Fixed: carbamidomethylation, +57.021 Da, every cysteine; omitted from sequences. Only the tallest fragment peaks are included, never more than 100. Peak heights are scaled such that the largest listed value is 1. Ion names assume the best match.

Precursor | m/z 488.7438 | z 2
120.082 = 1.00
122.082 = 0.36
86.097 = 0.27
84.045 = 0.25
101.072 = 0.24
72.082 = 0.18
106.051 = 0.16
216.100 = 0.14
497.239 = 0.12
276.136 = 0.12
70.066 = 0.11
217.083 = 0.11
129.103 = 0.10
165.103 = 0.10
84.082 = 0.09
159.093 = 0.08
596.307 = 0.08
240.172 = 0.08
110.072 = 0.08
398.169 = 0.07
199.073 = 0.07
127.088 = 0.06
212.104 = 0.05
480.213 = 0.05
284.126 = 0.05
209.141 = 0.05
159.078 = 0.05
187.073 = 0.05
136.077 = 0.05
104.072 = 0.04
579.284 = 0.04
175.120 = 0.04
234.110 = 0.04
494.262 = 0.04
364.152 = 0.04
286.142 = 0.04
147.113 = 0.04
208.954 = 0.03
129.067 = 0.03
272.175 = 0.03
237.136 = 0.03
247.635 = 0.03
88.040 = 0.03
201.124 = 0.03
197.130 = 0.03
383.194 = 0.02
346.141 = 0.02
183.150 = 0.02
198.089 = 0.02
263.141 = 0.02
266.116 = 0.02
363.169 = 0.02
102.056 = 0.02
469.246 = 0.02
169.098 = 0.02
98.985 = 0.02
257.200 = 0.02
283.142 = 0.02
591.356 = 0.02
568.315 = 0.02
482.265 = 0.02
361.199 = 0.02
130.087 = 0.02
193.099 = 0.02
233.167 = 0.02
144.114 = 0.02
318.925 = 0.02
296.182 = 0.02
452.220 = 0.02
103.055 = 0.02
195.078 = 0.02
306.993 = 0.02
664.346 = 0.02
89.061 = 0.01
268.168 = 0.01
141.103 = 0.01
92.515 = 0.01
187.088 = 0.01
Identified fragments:
m/z 106.051: y1
m/z 234.110: y2
m/z 212.104: b2
m/z 283.142: b3
m/z 398.169: b4
m/z 497.239: b5
m/z 596.307: b6
m/z 88.040: y1-H2O
m/z 216.100: y2-H2O
m/z 217.083: y2-NH3
m/z 363.169: y3-H2O
m/z 364.152: y3-NH3
m/z 195.078: b2-NH3
m/z 266.116: b3-NH3
m/z 480.213: b5-NH3
m/z 579.284: b6-NH3
m/z 469.246: a5
m/z 568.315: a6
m/z 141.103: internal PA-CO
m/z 159.078: internal AD-CO
m/z 169.098: internal PA
m/z 187.073: internal AD
m/z 276.136: internal FQ
m/z 284.126: internal PAD
m/z 286.142: internal ADV
m/z 383.194: internal PADV
m/z 482.265: internal PADVV
m/z 70.066: imm P
m/z 72.082: imm V
m/z 84.045: imm Q-NH3
m/z 101.072: imm Q
m/z 120.082: imm F
Assignment: NPADVVFQS
P(correct): 0.99
Close rivals: none close
Modified residues: none | Formula: C43H65N11O15 | Calculated mass: 975.4662 Da | Matched intensity: 60% | Source protein: Cuticular protein, putative (IscW_ISCW024407, B7PPI1) | Taxon: Ixodes scapularis

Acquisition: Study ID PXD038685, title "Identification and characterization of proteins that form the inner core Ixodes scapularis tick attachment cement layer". Species listed for the study: Ixodes scapularis and Oryctolagus cuniculus. Sample details: extract: urea protein extract, trypsin digest. Proteins were digested with trypsin. MS/MS acquired on Q Exactive HF.